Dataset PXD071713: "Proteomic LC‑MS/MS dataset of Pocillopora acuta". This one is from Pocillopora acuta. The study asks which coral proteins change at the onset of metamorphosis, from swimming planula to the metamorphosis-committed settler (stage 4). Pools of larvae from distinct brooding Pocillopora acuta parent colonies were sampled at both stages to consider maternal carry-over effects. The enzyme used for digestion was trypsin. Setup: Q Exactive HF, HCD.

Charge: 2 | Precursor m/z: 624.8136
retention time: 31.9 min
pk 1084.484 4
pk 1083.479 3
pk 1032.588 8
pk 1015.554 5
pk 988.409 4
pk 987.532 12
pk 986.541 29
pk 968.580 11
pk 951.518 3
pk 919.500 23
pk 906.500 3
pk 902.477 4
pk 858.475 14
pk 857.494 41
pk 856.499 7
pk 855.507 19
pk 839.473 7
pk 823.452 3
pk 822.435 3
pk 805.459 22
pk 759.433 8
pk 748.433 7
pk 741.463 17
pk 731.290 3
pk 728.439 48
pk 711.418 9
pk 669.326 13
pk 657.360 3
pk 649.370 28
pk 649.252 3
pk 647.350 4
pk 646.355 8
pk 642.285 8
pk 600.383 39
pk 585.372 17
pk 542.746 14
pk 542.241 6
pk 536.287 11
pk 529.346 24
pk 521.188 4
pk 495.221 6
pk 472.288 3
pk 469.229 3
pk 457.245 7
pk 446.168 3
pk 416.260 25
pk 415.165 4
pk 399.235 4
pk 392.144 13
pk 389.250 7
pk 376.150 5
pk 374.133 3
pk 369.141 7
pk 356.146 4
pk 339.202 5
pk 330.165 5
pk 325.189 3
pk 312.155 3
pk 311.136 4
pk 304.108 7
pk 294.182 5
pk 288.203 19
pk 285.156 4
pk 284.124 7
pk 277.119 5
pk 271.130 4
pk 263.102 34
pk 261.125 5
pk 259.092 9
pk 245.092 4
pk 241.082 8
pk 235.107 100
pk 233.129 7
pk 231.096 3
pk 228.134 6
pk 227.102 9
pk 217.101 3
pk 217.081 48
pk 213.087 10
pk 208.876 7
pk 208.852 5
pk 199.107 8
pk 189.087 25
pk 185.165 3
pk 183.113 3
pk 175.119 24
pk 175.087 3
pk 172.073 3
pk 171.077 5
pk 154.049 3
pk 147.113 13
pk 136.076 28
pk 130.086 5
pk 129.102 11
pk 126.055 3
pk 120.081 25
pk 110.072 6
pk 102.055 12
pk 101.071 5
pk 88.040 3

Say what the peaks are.
175.119 is y1; 288.203 is y2; 416.260 is y3; 529.346 is y4; 600.383 is y5; 728.439 is y6; 857.494 is y7; 986.541 is y8; 263.102 is b2; 392.144 is b3; 521.188 is b4; 649.252 is b5; 399.235 is y3-NH3; 711.418 is y6-NH3; 839.473 is y7-H2O; 245.092 is b2-H2O; 374.133 is b3-H2O; 88.040 is a1; 235.107 is a2; 231.096 is int EE-CO; 241.082 is int EE-H2O; 259.092 is int EE; 277.119 is int FE; 101.071 is immonium Q; 102.055 is immonium E; 120.081 is immonium F

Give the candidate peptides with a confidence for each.
DFEEQALQLR - firm, 99%
Probable second peptide in the scan: SELNGVIM[Oxidation]TLR, 2+, precursor 624.84. Ions: 217.081 is b2; 330.165 is b3; 389.250 is y3; 536.287 is y4; 649.370 is y5; 805.459 is y7; 919.500 is y8; 1032.588 is y9